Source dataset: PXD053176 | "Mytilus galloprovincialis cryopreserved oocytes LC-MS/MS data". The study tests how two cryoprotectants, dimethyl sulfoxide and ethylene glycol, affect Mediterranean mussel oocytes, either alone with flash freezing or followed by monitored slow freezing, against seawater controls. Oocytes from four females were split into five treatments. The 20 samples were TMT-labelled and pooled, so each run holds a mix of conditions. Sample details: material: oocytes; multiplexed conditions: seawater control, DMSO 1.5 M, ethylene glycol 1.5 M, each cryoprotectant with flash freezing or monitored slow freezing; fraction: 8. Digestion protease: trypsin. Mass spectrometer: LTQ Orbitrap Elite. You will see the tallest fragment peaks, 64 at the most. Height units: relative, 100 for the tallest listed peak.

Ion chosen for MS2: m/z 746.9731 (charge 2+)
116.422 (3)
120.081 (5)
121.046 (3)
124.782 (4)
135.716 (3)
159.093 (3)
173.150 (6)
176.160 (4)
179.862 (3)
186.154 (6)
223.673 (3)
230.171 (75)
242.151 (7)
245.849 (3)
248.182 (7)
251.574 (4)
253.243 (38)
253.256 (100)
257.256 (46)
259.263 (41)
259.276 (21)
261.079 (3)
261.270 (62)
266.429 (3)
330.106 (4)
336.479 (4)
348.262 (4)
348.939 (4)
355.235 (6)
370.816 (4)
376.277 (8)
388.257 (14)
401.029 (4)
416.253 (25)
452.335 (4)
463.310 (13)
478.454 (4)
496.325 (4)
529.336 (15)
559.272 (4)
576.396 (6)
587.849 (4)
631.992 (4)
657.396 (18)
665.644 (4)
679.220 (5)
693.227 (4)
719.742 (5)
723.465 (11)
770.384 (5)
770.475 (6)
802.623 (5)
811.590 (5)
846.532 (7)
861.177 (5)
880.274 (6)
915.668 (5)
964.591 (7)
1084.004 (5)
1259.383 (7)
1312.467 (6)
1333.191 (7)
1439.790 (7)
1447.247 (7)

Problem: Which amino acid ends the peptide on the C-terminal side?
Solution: Lysine, i.e. K.

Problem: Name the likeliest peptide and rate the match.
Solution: (tmt)-WLQLFLSK(tmt)
Reliability: 99%

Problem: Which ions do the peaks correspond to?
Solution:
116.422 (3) [?]
120.081 (5) [Imm-F]
121.046 (3) [?]
124.782 (4) [?]
135.716 (3) [?]
159.093 (3) [Imm-W]
173.150 (6) [?]
176.160 (4) [?]
179.862 (3) [?]
186.154 (6) [?]
223.673 (3) [?]
230.171 (75) [tag ion]
242.151 (7) [?]
245.849 (3) [?]
248.182 (7) [?]
251.574 (4) [?]
253.243 (38) [?]
253.256 (100) [?]
257.256 (46) [?]
259.263 (41) [?]
259.276 (21) [?]
261.079 (3) [?]
261.270 (62) [?]
266.429 (3) [?]
330.106 (4) [?]
336.479 (4) [?]
348.262 (4) [?]
348.939 (4) [?]
355.235 (6) [?]
370.816 (4) [?]
376.277 (8) [y1]
388.257 (14) [a1]
401.029 (4) [?]
416.253 (25) [b1]
452.335 (4) [?]
463.310 (13) [y2]
478.454 (4) [?]
496.325 (4) [?]
529.336 (15) [b2]
559.272 (4) [?]
576.396 (6) [y3]
587.849 (4) [?]
631.992 (4) [?]
657.396 (18) [b3]
665.644 (4) [?]
679.220 (5) [?]
693.227 (4) [?]
719.742 (5) [?]
723.465 (11) [y4]
770.384 (5) [?]
770.475 (6) [b4]
802.623 (5) [?]
811.590 (5) [?]
846.532 (7) [?]
861.177 (5) [?]
880.274 (6) [?]
915.668 (5) [?]
964.591 (7) [?]
1084.004 (5) [?]
1259.383 (7) [?]
1312.467 (6) [?]
1333.191 (7) [?]
1439.790 (7) [?]
1447.247 (7) [?]

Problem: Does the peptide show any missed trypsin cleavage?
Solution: No site was missed.

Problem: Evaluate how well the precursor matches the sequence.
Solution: We calculate m/z 746.9682, so the error is +6.5 ppm.

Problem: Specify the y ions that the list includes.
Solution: y1, y2, y3 and y4.